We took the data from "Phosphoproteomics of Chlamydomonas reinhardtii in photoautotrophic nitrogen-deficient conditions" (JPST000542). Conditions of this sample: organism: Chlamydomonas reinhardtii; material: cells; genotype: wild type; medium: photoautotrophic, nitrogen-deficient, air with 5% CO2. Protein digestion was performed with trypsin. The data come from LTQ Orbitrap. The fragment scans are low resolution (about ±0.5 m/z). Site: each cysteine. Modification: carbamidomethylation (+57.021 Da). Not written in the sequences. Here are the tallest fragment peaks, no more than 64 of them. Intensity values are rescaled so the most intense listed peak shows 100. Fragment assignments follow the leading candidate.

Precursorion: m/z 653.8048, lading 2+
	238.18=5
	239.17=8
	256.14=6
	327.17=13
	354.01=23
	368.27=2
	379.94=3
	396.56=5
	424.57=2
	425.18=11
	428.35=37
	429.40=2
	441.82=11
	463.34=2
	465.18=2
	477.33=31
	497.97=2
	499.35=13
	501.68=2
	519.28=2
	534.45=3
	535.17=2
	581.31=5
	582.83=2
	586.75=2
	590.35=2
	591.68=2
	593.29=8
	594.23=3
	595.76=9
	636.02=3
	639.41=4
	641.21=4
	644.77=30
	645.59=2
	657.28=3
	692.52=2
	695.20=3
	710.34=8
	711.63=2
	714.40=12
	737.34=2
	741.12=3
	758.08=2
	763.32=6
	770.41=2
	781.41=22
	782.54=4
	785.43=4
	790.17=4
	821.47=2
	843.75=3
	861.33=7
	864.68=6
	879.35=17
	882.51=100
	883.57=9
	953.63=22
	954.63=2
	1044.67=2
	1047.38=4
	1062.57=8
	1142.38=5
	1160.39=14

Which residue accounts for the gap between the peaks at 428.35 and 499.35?
The spacing comes out at 71.00. That corresponds to alanine (A), residue mass 71.04.

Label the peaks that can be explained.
{"882.51": "y10", "428.35": "y4", "477.33": "y11++", "644.77": "p-H2O++", "354.01": "b3", "953.63": "y11", "781.41": "b10-H3PO4", "879.35": "b10", "1160.39": "b13", "499.35": "y5", "327.17": "b4-H3PO4", "714.40": "y8", "425.18": "b4", "441.82": "y10++", "883.57": "y10 M+1", "1062.57": "b13-H3PO4", "593.29": "b6", "239.17": "b2", "710.34": "b9-H3PO4", "861.33": "b10-H2O", "256.14": "b3-H3PO4", "785.43": "y9", "782.54": "b10-H3PO4 M+1", "1047.38": "b12", "594.23": "b6 M+1", "954.63": "y11 M+1", "429.40": "y4 M+1", "737.34": "b8"}

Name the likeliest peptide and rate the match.
S(ph)ADAPAGSAAPAIK (prob. 99%)

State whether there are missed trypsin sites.
It has none.

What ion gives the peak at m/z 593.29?
Identity of m/z 593.29: b6 - the first 6 residues (SADAPA), charge 1+.

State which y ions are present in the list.
y4, y5, y8, y9, y10 and y11.

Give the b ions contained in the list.
b2, b3, b4, b6, b8, b10, b12 and b13.